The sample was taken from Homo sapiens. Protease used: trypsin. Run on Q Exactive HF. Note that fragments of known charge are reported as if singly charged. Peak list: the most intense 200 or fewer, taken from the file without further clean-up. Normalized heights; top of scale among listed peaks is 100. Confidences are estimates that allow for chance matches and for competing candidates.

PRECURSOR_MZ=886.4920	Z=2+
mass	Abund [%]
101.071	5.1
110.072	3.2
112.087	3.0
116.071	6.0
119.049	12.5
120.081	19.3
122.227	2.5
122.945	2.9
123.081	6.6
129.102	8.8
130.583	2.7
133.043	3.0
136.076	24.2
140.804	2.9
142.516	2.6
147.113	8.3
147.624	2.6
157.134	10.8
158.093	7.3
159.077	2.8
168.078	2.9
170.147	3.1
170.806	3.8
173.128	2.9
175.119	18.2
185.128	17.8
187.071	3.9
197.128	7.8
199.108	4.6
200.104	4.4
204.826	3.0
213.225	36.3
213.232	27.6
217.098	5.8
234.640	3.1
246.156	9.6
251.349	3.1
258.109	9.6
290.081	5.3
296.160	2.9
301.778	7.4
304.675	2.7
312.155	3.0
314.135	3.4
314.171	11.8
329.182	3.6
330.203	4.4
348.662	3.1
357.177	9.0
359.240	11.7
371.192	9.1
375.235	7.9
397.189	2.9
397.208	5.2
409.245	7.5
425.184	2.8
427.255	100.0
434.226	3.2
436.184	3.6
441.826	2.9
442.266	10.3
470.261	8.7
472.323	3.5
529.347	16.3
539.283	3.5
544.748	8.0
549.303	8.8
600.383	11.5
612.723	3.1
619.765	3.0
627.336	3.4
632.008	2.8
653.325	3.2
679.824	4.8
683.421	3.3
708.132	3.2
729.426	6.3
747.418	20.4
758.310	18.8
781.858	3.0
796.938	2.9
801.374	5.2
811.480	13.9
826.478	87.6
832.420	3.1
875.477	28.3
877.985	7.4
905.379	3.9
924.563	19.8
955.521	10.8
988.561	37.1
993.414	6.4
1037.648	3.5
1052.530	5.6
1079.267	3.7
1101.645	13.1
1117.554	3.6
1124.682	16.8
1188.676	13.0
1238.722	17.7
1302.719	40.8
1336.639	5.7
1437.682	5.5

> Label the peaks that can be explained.
y1 +R (175.119), y2 +A (246.156), y3 +L (359.240), y4 +L (472.323), y5 +G (529.347), y6 +A (600.383), y7 +M[Oxidation] (747.418), y8 +Q (875.477), y9 +L (988.561), y10 +L (1101.645), y11 +S (1188.676), y12 +N (1302.719), b2 +IA (185.128), b3 +E (314.171), b4 +G (371.192), b5 +V (470.261), y1-17 (158.093), y7-64 (683.421), y8-64 (811.480), y9-64 (924.563), y10-64 (1037.648), y11-64 (1124.682), y12-64 (1238.722), b3-18 (296.160), b7-18 (653.325), a2 (157.134), a5 (442.266), p-17^2 (877.985), internal-AEG (258.109), internal-AEGV (357.177), imm Q (101.071), imm R-17 (112.087)

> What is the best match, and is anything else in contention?
IAEGVNSLLQM[Oxidation]AGLLAR (confidence 0.99)

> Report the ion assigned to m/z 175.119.
Peak at m/z 175.119, assigned y1: the last residue (R), charge 1+.

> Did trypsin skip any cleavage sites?
Missed sites: 0.

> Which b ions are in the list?
b2, b3, b4 and b5.

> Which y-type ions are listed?
y1, y2, y3, y4, y5, y6, y7, y8, y9, y10, y11 and y12.